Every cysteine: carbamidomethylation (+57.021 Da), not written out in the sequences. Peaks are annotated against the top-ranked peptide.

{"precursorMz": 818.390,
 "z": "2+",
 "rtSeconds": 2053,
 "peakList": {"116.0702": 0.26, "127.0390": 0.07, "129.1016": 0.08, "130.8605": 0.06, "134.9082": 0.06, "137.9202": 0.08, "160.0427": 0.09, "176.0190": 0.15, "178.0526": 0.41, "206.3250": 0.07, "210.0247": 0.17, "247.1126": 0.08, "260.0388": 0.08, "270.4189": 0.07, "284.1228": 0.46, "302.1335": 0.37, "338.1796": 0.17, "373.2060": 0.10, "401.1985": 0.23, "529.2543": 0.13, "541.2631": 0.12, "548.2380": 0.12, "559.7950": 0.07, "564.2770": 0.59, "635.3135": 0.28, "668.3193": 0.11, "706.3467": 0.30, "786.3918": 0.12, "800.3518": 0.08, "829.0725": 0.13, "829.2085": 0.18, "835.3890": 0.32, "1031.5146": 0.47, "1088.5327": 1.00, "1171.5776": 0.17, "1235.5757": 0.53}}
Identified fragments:
mz,ion
338.1796,y2
564.2770,y4
635.3135,y5
706.3467,y6
835.3890,y7
1031.5146,y9
1088.5327,y10
1235.5757,y11
302.1335,b3
401.1985,b4
548.2380,b5
1171.5776,y11-CH4SO
284.1228,b3-H2O
541.2631,b6-CH4SO
373.2060,a4
247.1126,internal VM[Oxidation]
Proposed peptides:
* ASE[Methyl]VM[Oxidation]GPVEAAPEYR - fairly confident, 85%
Mods: methylation on E3 and oxidation on M5
Bonds covered: 9 of 14
Organism: Homo sapiens
Observed mass: 1634.765 Da

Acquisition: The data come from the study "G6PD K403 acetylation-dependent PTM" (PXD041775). The sample under study is from Homo sapiens. Protein digestion was performed with trypsin. Run on Q Exactive, fragmented with HCD.